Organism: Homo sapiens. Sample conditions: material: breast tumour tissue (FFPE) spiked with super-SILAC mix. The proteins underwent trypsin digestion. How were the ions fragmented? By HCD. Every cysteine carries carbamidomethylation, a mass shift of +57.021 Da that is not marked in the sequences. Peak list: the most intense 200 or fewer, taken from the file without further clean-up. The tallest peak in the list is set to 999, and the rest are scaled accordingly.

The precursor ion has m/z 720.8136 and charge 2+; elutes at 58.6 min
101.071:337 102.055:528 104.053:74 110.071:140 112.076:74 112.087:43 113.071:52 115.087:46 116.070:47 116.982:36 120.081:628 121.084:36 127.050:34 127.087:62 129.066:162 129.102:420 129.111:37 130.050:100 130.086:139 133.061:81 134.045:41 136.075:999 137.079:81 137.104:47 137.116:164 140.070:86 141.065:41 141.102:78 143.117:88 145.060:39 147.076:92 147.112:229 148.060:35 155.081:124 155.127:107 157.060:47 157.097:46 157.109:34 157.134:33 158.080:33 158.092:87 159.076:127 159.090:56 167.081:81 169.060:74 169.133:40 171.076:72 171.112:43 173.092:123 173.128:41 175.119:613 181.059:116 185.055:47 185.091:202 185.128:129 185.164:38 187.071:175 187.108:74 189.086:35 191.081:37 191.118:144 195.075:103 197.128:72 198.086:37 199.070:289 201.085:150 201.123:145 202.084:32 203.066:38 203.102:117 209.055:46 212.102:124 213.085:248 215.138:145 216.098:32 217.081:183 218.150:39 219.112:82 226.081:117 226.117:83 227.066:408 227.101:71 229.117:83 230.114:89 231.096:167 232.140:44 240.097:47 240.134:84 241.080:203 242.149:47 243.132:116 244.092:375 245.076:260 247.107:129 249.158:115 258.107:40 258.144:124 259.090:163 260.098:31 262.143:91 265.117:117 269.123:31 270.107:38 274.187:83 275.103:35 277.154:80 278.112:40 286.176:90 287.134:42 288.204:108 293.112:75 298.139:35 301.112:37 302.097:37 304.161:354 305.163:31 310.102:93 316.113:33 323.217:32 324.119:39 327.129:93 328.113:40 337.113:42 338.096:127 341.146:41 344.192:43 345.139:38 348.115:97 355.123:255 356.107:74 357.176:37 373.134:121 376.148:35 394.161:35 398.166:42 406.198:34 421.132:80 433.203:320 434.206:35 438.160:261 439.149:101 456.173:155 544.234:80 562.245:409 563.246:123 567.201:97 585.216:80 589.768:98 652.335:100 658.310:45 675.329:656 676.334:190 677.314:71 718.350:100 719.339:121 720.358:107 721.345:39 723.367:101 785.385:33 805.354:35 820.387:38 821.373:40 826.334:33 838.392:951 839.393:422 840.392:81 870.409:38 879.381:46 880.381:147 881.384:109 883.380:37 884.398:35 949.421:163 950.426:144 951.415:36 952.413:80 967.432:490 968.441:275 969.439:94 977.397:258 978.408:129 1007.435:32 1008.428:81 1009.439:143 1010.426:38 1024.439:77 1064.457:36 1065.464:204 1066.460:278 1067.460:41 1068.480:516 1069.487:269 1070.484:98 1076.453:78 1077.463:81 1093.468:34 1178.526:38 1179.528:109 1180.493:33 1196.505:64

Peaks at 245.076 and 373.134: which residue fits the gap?
Subtraction gives 128.058, which matches the residue mass of glutamine (Q) (128.059).

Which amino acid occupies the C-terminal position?
Arginine, i.e. R.

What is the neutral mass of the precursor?
Result 1439.613 Da; calc: (m/z − 1.00728) × 2.

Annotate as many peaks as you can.
Imm-Q = 101.071 | a1 = 102.055 | Imm-R-NH3 = 112.087 | Imm-Y = 136.075 | Imm-Y M+1 = 137.079 | y1-H2O = 157.109 | y1-NH3 = 158.092 | y1 = 175.119 | internal-TE-CO = 203.102 | internal-QT-H2O = 212.102 | internal-TE-H2O = 213.085 | internal-LE-CO = 215.138 | internal-DQ-CO = 216.098 | a2 = 217.081 | b2-H2O = 227.066 | internal-QT = 230.114 | internal-TE = 231.096 | internal-EE-H2O = 241.080 | internal-LE = 243.132 | internal-DQ = 244.092 | b2 = 245.076 | internal-YL-CO = 249.158 | internal-EE = 259.090 | internal-EY-CO = 265.117 | internal-EY-H2O = 275.103 | internal-YL = 277.154 | y2-NH3 = 287.134 | internal-EY = 293.112 | y2 = 304.161 | y2 M+1 = 305.163 | a3 = 345.139 | b3-H2O = 355.123 | b3-NH3 = 356.107 | b3 = 373.134 | internal-TEY-H2O = 376.148 | internal-TEY = 394.161 | internal-EYL = 406.198 | y3 = 433.203 | y3 M+1 = 434.206 | b4-H2O = 456.173 | y4-H2O = 544.234 | y4 = 562.245 | y4 M+1 = 563.246 | b5-H2O = 585.216 | y9-H2O^2+ = 589.768 | y5 = 675.329 | y5 M+1 = 676.334 | y6-H2O = 820.387 | y6-NH3 = 821.373 | y6 = 838.392 | y6 M+1 = 839.393 | y6 M+2 = 840.392 | y7-H2O = 949.421 | y7-H2O M+1 = 950.426 | y7 = 967.432 | y7 M+1 = 968.441 | y7 M+2 = 969.439 | y8 = 1068.480 | y8 M+1 = 1069.487 | y8 M+2 = 1070.484 | y9-H2O = 1178.526

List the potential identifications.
{"EDQTEYLEEQ(+0.98)R": "99%"}